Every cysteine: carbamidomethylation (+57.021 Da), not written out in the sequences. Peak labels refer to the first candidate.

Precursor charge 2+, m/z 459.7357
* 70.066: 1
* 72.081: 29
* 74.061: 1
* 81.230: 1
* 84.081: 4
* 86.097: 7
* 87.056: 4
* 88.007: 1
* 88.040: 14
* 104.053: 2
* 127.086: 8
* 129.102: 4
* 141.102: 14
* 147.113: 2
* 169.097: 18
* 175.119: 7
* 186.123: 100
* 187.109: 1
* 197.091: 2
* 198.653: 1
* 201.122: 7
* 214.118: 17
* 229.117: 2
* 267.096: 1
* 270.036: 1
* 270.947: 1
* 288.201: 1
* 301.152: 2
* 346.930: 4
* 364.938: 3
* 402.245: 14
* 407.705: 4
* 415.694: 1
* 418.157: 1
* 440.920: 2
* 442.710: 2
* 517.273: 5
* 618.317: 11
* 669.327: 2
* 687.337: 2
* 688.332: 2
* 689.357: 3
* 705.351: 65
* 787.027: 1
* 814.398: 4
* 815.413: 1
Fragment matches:
| m/z | ion |
|---|---|
| 186.123 | a2 |
| 705.351 | y6 |
| 72.081 | Imm-V |
| 169.097 | VS-H2O internal |
| 214.118 | b2 |
| 88.040 | Imm-D |
| 402.245 | y3 |
| 618.317 | y5 |
| 86.097 | Imm-L/I |
| 175.119 | y1 |
| 517.273 | y4 |
| 87.056 | a1 |
| 197.091 | b2-NH3 |
| 687.337 | y6-H2O |
| 301.152 | b3 |
| 688.332 | y6-NH3 |
| 187.109 | VS internal |
| 288.201 | y2 |
| 74.061 | Imm-T |
| 418.157 | STDN internal |
Call: NVSTDNLR, 99%
PTMs: none | Precursor error: +0.2 ppm | Explained intensity: 79% | Cleavages seen: 6 of 7 | Protein's organism: Bacillus atrophaeus | Residues whose order the peaks leave open: N1-V2

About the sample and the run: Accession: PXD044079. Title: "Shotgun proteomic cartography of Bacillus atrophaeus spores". Sample species: Bacillus atrophaeus ATCC 9372. The sample: strain: ATCC 9372; material: spores; extract: SDS-PAGE single band, trypsin digest. The proteins underwent trypsin digestion. Spectra were acquired on Q Exactive HF.